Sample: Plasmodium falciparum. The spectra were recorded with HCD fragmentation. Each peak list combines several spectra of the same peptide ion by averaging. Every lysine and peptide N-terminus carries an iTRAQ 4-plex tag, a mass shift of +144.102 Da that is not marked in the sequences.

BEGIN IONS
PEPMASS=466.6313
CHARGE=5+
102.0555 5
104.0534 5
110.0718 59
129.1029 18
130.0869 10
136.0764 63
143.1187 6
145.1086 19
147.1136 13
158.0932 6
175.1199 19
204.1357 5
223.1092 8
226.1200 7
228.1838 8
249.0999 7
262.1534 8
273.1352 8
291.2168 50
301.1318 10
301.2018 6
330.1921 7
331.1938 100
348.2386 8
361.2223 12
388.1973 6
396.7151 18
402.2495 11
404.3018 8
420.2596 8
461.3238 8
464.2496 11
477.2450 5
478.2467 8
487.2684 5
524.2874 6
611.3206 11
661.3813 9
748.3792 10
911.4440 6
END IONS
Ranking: {"KEDMYTPQHYHSYVSR": "99%"}
Mods: only the fixed ones
Explained intensity: 66%
Bonds covered: 10 of 15
Residues the ladder does not order: K1-D3, T6-H9
Ions assigned:
E immonium 102.0555
M immonium 104.0534
H immonium 110.0718
Y immonium 136.0764
whole tag 145.1086
y1-NH3 158.0932
y1 175.1199
int(PQ) 226.1200
y2 262.1534
int(HY-CO) 273.1352
int(HY) 301.1318
b3++ 331.1938
y3 361.2223
b4-NH3++ 388.1973
b4++ 396.7151
b5++ 478.2467
y4 524.2874
y5 611.3206
b3 661.3813
y6 748.3792
y7 911.4440